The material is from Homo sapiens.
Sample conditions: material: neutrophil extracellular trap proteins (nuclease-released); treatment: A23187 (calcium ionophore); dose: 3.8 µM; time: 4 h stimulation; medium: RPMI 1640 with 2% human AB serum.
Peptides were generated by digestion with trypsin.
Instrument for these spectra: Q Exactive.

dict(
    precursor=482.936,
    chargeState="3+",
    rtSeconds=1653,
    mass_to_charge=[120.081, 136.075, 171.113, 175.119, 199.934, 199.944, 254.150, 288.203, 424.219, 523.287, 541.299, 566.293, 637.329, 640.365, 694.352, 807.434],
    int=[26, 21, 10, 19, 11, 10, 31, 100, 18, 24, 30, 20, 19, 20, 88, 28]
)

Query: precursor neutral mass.
Computed: 1445.786 Da. Method: (m/z − 1.00728) × 3.

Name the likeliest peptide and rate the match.
PGVSTVVLGAYDLR - 99%

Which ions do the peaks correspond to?
288.203 y2
694.352 y6
254.150 b3
541.299 b6
807.434 y7
523.287 b6-H2O
136.075 Imm-Y
566.293 y4
640.365 b7
175.119 y1
637.329 y5
424.219 b5-H2O
171.113 int LG

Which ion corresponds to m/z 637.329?
Ion: y5. m/z: 637.329. Corresponds to the last 5 residues (AYDLR), charge 1+.